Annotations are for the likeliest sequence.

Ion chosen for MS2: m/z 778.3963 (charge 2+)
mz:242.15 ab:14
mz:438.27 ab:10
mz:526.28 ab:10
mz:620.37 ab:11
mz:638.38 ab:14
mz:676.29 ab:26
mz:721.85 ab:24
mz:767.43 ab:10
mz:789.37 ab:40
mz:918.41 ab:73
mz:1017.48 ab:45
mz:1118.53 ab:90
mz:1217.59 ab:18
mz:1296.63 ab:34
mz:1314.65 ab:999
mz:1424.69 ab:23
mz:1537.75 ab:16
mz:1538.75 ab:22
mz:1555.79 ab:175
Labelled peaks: b2 = 242.15, b4 = 438.27, internal PVTVE = 526.28, b6-18 = 620.37, b6 = 638.38, y6 = 676.29, y13(2+) = 721.85, b7 = 767.43, y7 = 789.37, y8 = 918.41, y9 = 1017.48, y10 = 1118.53, y11 = 1217.59, y12-18 = 1296.63, y12 = 1314.65, y13-18 = 1424.69, prec = 1555.79
Proposed sequence: IQPVTVELDEEGAR (confidence 99%)
PTMs: none
Chemical formula: C66H110N18O25
Theoretical neutral mass: 1554.7890 Da
Precursor error: -7.0 ppm
Intensity explained: 98%
Bond coverage: 8 of 13
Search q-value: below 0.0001
From protein: Septin-type G domain-containing protein (PDIGIT_LOCUS3122, A0A9W4U9E9)
Organism: Periconia digitata
Order not shown by the fragments: D9-R14

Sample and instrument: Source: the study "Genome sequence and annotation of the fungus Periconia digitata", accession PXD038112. Material from Periconia digitata was analysed. Sample details: strain: Y3 (CNCM I-4278); material: mycelium. The peptides result from digestion with trypsin. The mass spectrometer was timsTOF Pro.